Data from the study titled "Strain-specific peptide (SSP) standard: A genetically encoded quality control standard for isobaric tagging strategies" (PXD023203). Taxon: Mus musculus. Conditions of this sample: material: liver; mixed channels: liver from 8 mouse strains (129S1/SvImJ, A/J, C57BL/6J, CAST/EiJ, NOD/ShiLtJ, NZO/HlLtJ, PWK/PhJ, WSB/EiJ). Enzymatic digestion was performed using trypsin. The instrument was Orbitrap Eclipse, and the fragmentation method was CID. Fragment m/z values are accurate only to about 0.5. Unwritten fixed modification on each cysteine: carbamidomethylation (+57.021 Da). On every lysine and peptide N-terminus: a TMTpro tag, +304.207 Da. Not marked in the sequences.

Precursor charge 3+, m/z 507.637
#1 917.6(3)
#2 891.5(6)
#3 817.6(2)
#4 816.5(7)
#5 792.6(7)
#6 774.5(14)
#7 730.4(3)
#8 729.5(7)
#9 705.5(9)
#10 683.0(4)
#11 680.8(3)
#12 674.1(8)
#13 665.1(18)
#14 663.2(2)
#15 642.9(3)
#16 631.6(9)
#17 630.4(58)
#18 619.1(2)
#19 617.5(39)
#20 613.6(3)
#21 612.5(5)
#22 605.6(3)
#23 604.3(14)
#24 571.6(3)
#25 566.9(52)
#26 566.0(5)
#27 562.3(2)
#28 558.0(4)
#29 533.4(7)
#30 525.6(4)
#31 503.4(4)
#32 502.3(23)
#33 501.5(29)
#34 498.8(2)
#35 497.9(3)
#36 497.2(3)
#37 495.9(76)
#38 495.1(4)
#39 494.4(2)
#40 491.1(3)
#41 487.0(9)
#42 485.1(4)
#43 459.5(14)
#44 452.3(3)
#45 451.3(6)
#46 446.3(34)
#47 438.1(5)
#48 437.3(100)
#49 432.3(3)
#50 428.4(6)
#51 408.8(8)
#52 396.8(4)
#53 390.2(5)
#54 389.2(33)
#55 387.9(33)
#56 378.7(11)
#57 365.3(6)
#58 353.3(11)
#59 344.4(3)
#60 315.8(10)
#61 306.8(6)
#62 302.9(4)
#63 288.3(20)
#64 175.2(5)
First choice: EVATSVQLTLR
Match probability: 99%
Modifications: only the fixed ones
Calculated mass: 1519.8894 Da
Matched intensity: 74%
Bonds covered: 9 of 10
Taxon: Mus musculus
Interpreted peaks: b(6)-18^2+ = 437.3; y(5) = 630.4; b(8)^2+ = 566.9; b(9)^2+ = 617.5; b(6)^2+ = 446.3; y(3) = 389.2; b(5)-18^2+ = 387.9; b(7)-18^2+ = 501.5; y(4) = 502.3; y(2) = 288.3; b(10)-18^2+ = 665.1; b(5)-18 = 774.5; y(8)^2+ = 459.5; b(3) = 604.3; b(4)^2+ = 353.3; y(5)^2+ = 315.8; b(4) = 705.5; y(5) iso1 = 631.6; y(7)^2+ = 408.8; y(6) = 729.5; y(7) = 816.5; b(2) = 533.4; b(5) = 792.6; b(6) = 891.5; y(6)^2+ = 365.3; y(1) = 175.2; y(3) iso1 = 390.2; b(5)^2+ = 396.8; y(4) iso1 = 503.4; y(6) iso1 = 730.4; y(8) = 917.6; y(7) iso1 = 817.6